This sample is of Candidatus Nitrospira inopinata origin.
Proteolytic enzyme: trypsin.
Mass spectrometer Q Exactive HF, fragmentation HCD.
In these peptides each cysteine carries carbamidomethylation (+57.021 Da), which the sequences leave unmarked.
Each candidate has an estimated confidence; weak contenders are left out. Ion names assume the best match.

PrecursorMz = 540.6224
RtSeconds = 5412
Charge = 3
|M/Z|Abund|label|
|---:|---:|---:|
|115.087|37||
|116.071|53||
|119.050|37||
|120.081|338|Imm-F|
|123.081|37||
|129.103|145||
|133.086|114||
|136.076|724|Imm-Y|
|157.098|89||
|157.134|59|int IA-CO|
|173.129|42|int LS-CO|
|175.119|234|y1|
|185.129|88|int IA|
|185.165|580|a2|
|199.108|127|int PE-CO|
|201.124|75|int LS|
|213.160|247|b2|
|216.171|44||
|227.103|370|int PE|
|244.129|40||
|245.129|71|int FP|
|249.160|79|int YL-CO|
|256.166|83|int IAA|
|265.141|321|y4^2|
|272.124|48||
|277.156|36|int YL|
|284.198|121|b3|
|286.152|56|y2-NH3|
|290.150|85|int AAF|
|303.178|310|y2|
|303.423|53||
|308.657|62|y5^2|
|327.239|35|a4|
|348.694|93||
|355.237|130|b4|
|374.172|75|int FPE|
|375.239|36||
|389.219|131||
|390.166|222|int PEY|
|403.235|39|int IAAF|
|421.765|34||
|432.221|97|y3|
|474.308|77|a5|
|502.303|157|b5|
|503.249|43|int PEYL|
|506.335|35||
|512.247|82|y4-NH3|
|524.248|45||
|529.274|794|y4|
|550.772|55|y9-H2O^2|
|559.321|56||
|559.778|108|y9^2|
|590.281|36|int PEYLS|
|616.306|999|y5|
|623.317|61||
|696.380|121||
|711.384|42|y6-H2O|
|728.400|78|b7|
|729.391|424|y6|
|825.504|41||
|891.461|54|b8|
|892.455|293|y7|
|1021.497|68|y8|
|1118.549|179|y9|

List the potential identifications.
1. VIAAFPEYLSPEQR - near certain, 99%

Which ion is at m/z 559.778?
m/z 559.778: y9^2, the last 9 residues (PEYLSPEQR), charge 2+.

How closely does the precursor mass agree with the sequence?
Since the calculated m/z is 540.6191, the error works out to +6.1 ppm.